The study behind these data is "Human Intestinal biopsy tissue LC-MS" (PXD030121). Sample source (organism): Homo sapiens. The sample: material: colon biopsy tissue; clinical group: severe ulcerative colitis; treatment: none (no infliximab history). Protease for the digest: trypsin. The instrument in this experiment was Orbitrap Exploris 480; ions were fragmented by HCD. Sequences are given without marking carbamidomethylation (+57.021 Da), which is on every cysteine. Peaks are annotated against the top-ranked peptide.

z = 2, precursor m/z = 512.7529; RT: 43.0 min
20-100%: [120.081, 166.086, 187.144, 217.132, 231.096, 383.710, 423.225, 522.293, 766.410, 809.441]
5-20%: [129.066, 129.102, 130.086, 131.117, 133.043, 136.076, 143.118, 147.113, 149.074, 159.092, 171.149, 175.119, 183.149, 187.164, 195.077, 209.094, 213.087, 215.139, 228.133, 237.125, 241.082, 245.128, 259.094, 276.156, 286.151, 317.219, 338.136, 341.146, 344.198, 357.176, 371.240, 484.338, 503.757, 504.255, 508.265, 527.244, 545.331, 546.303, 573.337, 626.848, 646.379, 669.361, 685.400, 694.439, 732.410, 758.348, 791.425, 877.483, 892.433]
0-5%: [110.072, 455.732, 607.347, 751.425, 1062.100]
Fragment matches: 147.11 y1 | 276.16 y2 | 423.23 y3 | 522.29 y4 | 669.36 y5 | 766.41 y6 | 383.71 y6++ | 259.09 b2 | 129.10 y1-H2O | 130.09 y1-NH3 | 241.08 b2-H2O | 338.14 b3-H2O | 231.10 a2 | 344.20 PFV internal | 120.08 F immonium
Match: EEPFVFEK
Probability correct: 99%
PTMs: none; Formula: C49H69N9O15; Mass error: -0.1 ppm; Explained intensity: 36%; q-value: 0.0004; From protein: 1-phosphatidylinositol 4,5-bisphosphate phosphodiesterase beta-2 (PLCB2, Q00722)
Further peaks fit a co-eluting peptide: TIYTIDGLK, 2+, precursor 512.29. Ions: 215.14 b2 | 317.22 y3 | 545.33 y5 | 646.38 y6 | 809.44 y7